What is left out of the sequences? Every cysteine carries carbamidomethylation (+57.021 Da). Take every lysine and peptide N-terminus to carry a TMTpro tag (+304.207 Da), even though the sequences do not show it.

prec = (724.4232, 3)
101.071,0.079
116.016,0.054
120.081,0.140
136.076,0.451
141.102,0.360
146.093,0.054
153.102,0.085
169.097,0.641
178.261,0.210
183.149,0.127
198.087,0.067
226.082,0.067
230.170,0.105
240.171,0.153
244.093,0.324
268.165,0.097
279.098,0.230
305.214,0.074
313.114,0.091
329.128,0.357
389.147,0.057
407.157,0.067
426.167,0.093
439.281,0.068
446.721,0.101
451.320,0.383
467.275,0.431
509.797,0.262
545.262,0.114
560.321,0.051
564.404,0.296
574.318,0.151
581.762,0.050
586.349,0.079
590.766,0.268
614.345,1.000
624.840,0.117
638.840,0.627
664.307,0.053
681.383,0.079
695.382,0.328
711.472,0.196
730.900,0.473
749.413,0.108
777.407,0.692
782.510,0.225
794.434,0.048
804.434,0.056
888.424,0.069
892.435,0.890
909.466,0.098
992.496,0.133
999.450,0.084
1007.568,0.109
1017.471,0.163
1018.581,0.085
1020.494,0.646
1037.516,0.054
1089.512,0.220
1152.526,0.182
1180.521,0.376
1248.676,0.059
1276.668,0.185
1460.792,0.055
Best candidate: RIESLN(deam)EEIAFLK [95%]
PTMs: deamidation on N6
Elemental formula: C86[13C]14H165N19[15N]4O29
Monoisotopic mass: 2170.2495 Da
Share of listed intensity explained: 26%
Cleavages seen: 7 of 12
Protein: Desmin (Des, P31001)
Residues: 227-239
Measured neutral mass: 2170.248 Da
Fragment ions: y1 (451.320) | y2 (564.404) | y3 (711.472) | y4 (782.510) | b6 (1018.581) | b6^2 (509.797) | b7^2 (574.318) | b8 (1276.668) | b8^2 (638.840) | b9^2 (695.382) | b10 (1460.792) | b10^2 (730.900) | b11^2 (804.434) | a8 (1248.676) | immonium F (120.081) | tag ion (305.214)

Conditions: The sample material stems from Mus musculus. For digestion, trypsin was used. Which instrument and fragmentation? Orbitrap Fusion Lumos and HCD.